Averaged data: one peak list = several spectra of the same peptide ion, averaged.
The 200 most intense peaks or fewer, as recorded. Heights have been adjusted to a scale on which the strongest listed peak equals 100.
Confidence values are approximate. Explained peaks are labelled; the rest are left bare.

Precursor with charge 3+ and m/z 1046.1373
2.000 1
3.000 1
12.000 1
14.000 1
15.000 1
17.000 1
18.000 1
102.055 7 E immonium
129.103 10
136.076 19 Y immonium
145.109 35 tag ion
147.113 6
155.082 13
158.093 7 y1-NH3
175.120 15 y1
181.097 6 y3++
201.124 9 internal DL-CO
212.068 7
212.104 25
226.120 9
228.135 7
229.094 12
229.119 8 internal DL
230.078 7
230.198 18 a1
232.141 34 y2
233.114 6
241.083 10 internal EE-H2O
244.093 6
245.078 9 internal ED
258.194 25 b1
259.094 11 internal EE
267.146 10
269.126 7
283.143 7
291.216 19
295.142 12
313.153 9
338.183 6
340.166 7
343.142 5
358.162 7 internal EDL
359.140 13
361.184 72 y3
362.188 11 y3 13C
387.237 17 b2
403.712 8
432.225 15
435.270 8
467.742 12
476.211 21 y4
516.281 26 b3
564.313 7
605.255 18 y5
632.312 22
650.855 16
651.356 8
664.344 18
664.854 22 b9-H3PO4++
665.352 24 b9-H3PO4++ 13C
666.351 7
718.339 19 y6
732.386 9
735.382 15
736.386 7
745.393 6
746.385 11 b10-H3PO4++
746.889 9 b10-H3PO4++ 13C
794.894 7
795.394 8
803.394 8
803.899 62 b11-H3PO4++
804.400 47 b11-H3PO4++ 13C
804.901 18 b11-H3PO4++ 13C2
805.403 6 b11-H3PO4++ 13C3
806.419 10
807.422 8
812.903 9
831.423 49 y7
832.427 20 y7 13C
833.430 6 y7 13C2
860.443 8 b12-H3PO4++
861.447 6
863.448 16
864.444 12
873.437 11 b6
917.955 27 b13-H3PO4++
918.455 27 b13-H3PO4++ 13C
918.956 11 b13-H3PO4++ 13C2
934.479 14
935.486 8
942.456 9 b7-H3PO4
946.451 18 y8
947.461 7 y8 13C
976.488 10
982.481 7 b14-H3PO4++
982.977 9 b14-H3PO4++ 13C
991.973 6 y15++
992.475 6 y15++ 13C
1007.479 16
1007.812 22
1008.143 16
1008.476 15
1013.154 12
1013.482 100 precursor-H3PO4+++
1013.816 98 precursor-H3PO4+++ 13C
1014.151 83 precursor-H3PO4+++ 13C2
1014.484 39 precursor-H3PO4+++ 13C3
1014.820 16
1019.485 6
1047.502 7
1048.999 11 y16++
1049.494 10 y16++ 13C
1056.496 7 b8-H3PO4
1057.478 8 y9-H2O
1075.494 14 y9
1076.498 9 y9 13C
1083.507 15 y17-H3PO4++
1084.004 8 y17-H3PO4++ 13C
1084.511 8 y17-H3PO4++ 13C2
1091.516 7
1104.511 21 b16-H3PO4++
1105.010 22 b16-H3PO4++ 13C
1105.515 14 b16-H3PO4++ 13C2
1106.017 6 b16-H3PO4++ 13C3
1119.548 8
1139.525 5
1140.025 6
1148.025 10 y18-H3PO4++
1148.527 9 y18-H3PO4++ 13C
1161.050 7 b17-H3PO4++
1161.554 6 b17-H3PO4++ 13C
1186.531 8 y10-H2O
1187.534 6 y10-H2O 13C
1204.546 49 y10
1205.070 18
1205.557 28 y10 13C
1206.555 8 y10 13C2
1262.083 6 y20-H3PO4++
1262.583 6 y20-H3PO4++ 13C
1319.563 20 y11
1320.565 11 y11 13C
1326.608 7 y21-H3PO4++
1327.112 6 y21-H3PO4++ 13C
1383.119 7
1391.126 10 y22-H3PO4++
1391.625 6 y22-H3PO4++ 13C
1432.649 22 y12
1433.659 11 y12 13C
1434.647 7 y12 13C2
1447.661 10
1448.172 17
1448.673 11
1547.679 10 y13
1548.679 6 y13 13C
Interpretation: [+144.1021]-LEEDLES[+79.9663]NK[+144.1021]YDIDEEDLLEDEGR 99%
Mods: an iTRAQ 4-plex tag on the N-terminus, phosphorylation on S7 and an iTRAQ 4-plex tag on K9
Formula: C123[13C]6H203N30[15N]2O56P
Theoretical neutral mass: 3135.3900 Da
Matched intensity: 70%
Bonds covered: 19 of 22
Order not fixed by the main ion series: D4-E6, K9-Y10

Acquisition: The sample material stems from Plasmodium falciparum. For these spectra the fragmentation method was HCD.